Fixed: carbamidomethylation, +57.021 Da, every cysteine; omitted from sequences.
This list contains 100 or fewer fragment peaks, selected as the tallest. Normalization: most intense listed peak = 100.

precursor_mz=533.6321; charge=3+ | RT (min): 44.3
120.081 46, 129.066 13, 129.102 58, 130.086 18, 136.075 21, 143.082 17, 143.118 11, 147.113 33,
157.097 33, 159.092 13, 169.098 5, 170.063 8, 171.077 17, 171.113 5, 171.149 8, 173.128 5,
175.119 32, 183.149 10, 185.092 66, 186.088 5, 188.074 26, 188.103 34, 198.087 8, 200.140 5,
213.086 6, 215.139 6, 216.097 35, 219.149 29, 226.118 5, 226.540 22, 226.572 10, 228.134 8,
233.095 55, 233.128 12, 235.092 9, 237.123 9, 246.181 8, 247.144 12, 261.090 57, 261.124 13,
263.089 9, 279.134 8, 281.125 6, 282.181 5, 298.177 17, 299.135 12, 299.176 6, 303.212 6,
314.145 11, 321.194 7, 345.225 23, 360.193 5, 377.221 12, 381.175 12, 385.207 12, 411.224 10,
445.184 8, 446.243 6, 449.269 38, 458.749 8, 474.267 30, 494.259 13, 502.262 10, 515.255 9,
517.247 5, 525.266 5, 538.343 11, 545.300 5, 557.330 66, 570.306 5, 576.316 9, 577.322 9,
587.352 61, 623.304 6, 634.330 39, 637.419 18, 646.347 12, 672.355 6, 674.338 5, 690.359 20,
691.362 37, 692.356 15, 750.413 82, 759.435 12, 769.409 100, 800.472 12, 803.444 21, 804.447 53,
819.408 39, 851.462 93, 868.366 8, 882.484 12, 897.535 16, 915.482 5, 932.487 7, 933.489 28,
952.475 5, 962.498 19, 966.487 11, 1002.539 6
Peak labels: 120.081 is immonium F; 129.102 is y1-H2O; 130.086 is y1-NH3; 147.113 is y1; 159.092 is immonium W; 299.176 is b5(2+); 446.243 is y4; 545.300 is y5; 570.306 is y10(2+); 577.322 is b10(2+); 646.347 is y6; 759.435 is y7; 1002.539 is y9
Putative IDs:
1) KIFAHGWLTVNGQK (highly likely, 90%)
Modifications: none | Chemical formula: C75H115N21O18 | Calculated mass: 1597.8729 Da | Intensity explained: 12% | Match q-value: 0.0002 | Protein's organism: Fervidobacterium pennivorans | Neutral mass: 1597.874 Da | Order taken from the database: K1-A4, G6-W7, N11-Q13
Likely also present: MEINAQMVK/2 at m/z 532.27, with 246.181 is y2; 261.090 is b2; 377.221 is y3; 576.316 is y5; 690.359 is y6; 803.444 is y7; 932.487 is y8

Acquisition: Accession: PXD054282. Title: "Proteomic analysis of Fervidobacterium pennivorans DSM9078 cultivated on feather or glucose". The biological source of the sample is Fervidobacterium pennivorans DSM 9078. Recorded for this sample: strain: DSM 9078; genome: CP003260. Enzyme used for proteolysis: trypsin. Measured on Orbitrap Exploris 480.